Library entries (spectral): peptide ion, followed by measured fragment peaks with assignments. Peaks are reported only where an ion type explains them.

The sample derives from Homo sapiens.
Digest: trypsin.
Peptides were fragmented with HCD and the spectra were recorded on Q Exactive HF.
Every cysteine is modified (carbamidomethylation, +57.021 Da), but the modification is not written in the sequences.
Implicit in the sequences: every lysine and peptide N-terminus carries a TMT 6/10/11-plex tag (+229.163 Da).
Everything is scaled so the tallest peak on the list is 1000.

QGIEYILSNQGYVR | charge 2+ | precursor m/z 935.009
112.087 36 (imm. R-NH3)
136.076 404 (imm. Y)
143.118 59 (int GI-CO)
158.093 126 (y1-NH3)
171.113 64 (int GI)
175.119 425 (y1)
186.087 54 (int QG)
201.124 30 (int LS)
202.082 41 (int SN)
221.092 42 (int GY)
230.170 1000 (tag ion)
243.109 103 (int NQ)
257.161 78 (y2-NH3)
274.187 32 (y2)
293.113 46 (int EY)
300.155 69 (int GIE)
330.233 276 (a1)
349.151 32 (int QGY)
358.228 411 (b1)
387.163 35 (int SNQG)
387.256 45 (a2)
406.198 28 (int IEY)
415.250 490 (b2)
420.224 33 (y3-NH3)
463.218 36 (int GIEY)
477.246 53 (y4-NH3)
494.273 77 (y4)
500.339 247 (a3)
528.334 238 (b3)
605.305 29 (y5-NH3)
622.331 44 (y5)
629.381 98 (a4)
657.377 591 (b4)
719.349 63 (y6-NH3)
736.374 53 (y6)
792.445 116 (a5)
820.440 531 (b5)
823.405 124 (y7)
919.460 29 (y8-NH3)
926.495 34 (p-NH3++)
1046.608 128 (b7)
1049.574 103 (y9)
1115.629 34 (b8-H2O)
1133.643 33 (b8)
1134.643 36 (b8 iso1)
1194.627 40 (y10-H2O)
1212.637 169 (y10)
1323.669 35 (y11-H2O)
1341.683 114 (y11)
1342.683 139 (y11 iso1)
1454.765 28 (y12)
1455.766 40 (y12 iso1)
1511.781 97 (y13)
Confidence: high